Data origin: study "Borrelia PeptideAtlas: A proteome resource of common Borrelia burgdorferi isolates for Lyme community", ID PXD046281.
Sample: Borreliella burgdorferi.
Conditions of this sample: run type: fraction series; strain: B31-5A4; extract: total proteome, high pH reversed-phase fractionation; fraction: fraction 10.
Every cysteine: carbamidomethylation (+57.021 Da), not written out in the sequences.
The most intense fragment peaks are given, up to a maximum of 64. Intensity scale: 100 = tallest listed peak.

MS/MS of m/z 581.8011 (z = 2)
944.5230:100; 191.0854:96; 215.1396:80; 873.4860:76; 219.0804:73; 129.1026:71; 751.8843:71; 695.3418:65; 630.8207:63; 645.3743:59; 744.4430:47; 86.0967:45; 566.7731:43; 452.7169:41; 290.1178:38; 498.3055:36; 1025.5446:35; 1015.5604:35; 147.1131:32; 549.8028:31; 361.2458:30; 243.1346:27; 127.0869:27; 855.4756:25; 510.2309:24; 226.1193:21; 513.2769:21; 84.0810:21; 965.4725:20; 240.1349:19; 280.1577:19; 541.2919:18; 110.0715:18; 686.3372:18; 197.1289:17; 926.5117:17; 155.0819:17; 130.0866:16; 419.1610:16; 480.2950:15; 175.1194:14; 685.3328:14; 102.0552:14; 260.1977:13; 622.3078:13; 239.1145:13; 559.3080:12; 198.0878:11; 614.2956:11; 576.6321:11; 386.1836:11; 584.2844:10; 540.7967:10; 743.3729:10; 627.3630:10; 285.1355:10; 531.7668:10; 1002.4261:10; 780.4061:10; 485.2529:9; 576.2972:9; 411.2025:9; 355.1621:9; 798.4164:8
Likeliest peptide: M(ox)AAEVFHTLK
Confidence: 99%
Formula: C52H83N13O15S
Mass error: +2.1 ppm
Matched intensity: 62%
Marked peaks: 84.0810 (imm(K-NH3)) | 86.0967 (imm(L/I)) | 102.0552 (imm(E)) | 110.0715 (imm(H)) | 129.1026 (y1-H2O) | 130.0866 (y1-NH3) | 147.1131 (y1) | 155.0819 (b2-CH4SO) | 191.0854 (a2) | 197.1289 (int. TL-H2O) | 215.1396 (int. TL) | 219.0804 (b2) | 226.1193 (b3-CH4SO) | 239.1145 (int. HT) | 260.1977 (y2) | 285.1355 (int. FH) | 290.1178 (b3) | 355.1621 (b4-CH4SO) | 361.2458 (y3) | 386.1836 (int. FHT) | 419.1610 (b4) | 480.2950 (y4-H2O) | 485.2529 (int. VFHT) | 498.3055 (y4) | 549.8028 (precursor-CH4SO 2+) | 627.3630 (y5-H2O) | 645.3743 (y5) | 744.4430 (y6) | 855.4756 (y7-H2O) | 873.4860 (y7) | 926.5117 (y8-H2O) | 944.5230 (y8) | 1015.5604 (y9)